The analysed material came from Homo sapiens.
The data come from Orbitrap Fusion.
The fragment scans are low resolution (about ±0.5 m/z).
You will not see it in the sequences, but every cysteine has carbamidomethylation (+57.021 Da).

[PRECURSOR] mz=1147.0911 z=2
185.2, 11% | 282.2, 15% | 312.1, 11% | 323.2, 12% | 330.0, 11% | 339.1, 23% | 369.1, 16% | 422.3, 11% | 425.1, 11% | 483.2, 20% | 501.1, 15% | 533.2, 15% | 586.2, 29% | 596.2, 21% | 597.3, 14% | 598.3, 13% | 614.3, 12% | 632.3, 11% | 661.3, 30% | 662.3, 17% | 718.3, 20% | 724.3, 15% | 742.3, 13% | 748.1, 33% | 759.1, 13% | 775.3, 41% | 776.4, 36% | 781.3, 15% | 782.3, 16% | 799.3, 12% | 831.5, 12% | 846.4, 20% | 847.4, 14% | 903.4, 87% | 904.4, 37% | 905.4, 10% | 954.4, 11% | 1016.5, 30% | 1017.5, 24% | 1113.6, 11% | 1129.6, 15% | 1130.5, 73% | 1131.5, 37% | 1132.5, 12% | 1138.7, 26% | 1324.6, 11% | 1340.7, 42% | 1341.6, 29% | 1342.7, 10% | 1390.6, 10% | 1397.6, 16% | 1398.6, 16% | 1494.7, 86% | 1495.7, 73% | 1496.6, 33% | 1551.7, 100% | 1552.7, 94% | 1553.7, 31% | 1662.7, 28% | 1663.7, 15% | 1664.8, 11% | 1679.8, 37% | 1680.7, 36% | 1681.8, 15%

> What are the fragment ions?
y17 (1551.7); y17 13C (1552.7); y10 (903.4); y16 (1494.7); y12 (1130.5); y16 13C (1495.7); y14 (1340.7); y8 (775.3); y12 13C (1131.5); y18 (1679.8); y10 13C (904.4); y18 13C (1680.7); y16++ (748.1); y11 (1016.5); y6 (661.3); y14 13C (1341.6); a7 (586.2); y18-NH3 (1662.7); y11 13C (1017.5); y3 (339.1); b7-H2O (596.2); y9 (846.4); y7 (718.3); b6-H2O (483.2); y6 13C (662.3); b9-NH3 (782.3); y15 (1397.6); y15 13C (1398.6); b4-H2O (369.1); b8-H2O (724.3); y2 (282.2); b6 (501.1); b9-H2O (781.3); y18-NH3 13C (1663.7); y9 13C (847.4); b8 (742.3); b7 (614.3); b9 (799.3); y1 (185.2); y21++ (954.4); b15 (1390.6)

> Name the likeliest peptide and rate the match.
GPMTGGIQGPGPINIGAGGPPQGPR[Label:13C(6)15N(4)]
Certainty: 99%